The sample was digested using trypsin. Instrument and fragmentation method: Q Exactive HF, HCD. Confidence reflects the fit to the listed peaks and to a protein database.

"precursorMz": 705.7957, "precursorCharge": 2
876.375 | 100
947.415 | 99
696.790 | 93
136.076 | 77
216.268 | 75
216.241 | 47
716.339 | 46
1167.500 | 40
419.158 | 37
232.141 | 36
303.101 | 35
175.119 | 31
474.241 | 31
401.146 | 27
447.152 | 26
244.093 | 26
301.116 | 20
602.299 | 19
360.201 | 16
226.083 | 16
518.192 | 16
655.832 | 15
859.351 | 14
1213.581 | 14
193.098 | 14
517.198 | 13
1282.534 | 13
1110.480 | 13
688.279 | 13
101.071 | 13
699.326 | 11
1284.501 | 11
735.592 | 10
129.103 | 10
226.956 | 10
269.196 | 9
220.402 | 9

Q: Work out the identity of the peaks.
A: 175.119 = y1+, 232.141 = y2+, 360.201 = y3+, 474.241 = y4+, 602.299 = y5+, 716.339 = y6+, 876.375 = y7+, 947.415 = y8+, 1110.480 = y9+, 1167.500 = y10+, 1282.534 = y11+, 244.093 = b2+, 301.116 = b3+, 699.326 = y6-NH3+, 859.351 = y7-NH3+, 226.083 = b2-H2O+, 447.152 = b4-NH3+, 517.198 = b5-H2O+, 518.192 = b5-NH3+, 101.071 = a1+, 696.790 = parent-H2O++, 136.076 = imm(Y)

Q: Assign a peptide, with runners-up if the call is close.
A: QDGYAC(cam)NQNQGR (99%)

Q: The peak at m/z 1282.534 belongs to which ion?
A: The annotation at m/z 1282.534 is y11+, which stands for the last 11 residues (DGYACNQNQGR), charge 1+.

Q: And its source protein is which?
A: Disintegrin and metalloproteinase domain-containing protein 23 (ADAM23, O75077), residues 587 to 598.

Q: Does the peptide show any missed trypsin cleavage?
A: Missed sites: 0.

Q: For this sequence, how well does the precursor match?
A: Theoretical m/z = 705.7944, thus error = +1.9 ppm.